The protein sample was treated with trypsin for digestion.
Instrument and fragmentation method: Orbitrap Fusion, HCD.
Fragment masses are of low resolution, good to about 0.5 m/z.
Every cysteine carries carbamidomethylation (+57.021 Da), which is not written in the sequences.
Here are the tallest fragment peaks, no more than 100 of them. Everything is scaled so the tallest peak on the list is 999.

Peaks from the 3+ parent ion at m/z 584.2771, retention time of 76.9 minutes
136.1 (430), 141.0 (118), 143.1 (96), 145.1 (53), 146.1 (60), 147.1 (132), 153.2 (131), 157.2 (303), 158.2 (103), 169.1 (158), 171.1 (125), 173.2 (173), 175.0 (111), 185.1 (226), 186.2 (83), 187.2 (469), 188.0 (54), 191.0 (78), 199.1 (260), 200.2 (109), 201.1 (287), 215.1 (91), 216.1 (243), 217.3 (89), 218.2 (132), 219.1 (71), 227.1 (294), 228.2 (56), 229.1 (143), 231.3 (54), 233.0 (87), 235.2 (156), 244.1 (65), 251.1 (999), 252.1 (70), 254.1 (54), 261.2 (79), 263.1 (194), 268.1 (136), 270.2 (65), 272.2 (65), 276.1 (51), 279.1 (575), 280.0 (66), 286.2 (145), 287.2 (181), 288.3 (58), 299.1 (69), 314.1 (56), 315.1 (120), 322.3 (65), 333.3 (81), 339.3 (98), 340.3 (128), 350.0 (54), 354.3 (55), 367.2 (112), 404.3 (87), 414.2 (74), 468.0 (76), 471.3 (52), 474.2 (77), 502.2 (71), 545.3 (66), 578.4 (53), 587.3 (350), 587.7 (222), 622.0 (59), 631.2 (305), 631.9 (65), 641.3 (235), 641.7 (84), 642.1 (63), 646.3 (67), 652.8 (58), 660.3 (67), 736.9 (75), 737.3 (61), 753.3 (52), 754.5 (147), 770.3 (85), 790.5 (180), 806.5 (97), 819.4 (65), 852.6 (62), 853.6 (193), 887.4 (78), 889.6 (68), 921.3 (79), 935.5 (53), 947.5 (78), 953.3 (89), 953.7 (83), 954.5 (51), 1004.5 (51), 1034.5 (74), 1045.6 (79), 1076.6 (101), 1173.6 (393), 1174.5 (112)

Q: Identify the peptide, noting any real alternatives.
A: DYAPMPESSLDELRK
Match confidence: 99%

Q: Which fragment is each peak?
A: 147.1 (y1) | 545.3 (y4) | 660.3 (y5) | 947.5 (y8) | 474.2 (y8 2+) | 1076.6 (y9) | 1173.6 (y10) | 587.3 (y10 2+) | 652.8 (y11 2+) | 736.9 (y13 2+) | 279.1 (b2) | 286.2 (y2-NH3) | 261.2 (b2-H2O) | 251.1 (a2) | 136.1 (Imm-Y) | 1174.5 (y10 M+1)